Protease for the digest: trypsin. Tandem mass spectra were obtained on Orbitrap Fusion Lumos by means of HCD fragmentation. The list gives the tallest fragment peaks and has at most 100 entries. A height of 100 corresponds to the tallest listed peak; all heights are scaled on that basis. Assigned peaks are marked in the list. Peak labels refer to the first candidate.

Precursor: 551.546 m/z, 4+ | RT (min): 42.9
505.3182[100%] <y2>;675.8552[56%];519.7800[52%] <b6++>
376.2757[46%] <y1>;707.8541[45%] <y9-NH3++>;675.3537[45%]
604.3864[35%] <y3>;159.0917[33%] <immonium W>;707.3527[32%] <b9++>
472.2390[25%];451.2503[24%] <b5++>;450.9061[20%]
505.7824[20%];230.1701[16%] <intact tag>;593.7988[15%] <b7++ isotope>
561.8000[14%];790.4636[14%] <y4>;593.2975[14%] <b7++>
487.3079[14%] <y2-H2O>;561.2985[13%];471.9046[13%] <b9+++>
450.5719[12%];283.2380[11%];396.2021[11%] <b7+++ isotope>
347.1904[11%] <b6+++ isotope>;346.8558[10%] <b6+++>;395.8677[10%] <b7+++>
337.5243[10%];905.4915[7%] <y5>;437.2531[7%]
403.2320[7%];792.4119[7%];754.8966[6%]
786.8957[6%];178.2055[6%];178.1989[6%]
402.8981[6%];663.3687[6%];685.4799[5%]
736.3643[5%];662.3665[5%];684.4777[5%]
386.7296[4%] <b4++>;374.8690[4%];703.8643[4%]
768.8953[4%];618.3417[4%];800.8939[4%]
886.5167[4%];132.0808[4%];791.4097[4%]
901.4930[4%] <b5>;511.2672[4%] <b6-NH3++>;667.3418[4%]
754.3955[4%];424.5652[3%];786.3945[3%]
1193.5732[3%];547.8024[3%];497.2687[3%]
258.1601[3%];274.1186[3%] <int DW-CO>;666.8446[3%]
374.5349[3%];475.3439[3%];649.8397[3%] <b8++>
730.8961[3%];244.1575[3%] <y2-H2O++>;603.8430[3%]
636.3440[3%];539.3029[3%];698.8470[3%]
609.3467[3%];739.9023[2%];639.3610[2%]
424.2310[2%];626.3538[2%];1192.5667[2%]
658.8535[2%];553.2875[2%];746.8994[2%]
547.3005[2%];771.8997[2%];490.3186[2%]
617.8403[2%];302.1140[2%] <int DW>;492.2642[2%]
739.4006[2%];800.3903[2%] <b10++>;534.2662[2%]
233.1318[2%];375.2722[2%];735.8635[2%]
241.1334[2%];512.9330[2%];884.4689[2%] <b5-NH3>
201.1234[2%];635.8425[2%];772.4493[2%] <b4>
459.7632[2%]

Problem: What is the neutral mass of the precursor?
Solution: 2202.155 Da; that is (m/z − 1.00728) times 4.

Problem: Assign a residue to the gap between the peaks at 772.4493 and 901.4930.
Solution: The separation is 129.0437, consistent with glutamate (E) at residue mass 129.0426.

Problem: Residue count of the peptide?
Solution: The peptide is 13 residues long.

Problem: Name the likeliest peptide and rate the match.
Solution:
1. RK(+229.16)EEEHM(+15.99)IDWVEK(+229.16) (confident)